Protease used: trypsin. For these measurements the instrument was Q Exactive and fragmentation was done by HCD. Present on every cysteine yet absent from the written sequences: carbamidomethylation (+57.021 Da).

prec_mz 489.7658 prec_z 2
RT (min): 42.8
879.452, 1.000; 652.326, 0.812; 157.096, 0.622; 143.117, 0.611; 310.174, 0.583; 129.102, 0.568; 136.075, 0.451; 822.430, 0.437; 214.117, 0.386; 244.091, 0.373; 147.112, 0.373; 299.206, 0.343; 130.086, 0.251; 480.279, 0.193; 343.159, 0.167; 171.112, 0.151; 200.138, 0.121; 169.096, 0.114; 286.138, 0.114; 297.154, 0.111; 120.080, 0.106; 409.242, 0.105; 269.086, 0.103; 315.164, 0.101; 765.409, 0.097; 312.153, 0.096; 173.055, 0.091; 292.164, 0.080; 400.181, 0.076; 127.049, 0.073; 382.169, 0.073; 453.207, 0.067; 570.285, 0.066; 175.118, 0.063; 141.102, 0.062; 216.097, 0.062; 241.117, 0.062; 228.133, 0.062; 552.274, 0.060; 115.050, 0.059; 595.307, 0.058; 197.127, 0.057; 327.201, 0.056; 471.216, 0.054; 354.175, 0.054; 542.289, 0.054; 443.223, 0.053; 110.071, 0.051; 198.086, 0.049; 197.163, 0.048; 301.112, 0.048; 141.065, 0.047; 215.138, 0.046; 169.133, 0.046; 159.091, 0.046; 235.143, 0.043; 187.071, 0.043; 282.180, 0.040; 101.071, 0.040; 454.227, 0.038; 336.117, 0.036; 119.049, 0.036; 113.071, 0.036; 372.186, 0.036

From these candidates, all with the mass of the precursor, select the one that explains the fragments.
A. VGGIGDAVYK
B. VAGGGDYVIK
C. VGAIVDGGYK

The peptide is VGGIGDAVYK (A). Count the b and y ions that match: 13 for A, 4 for B and 6 for C.

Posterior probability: 0.99
Annotation: {"int. GG": 115.050, "a2": 129.102, "y1-NH3": 130.086, "imm Y": 136.075, "int. GI-CO": 143.117, "y1": 147.112, "b2": 157.096, "int. GI": 171.112, "int. GD": 173.055, "int. DA": 187.071, "b3": 214.117, "int. GGI": 228.133, "int. GDA": 244.091, "int. IGD": 286.138, "y2-H2O": 292.164, "a4": 299.206, "y2": 310.174, "b4": 327.201, "int. GIGD": 343.159, "y3": 409.242, "y4": 480.279, "a7": 542.289, "b7-H2O": 552.274, "b7": 570.285, "y5": 595.307, "y6": 652.326, "y7": 765.409, "y8": 822.430, "y9": 879.452}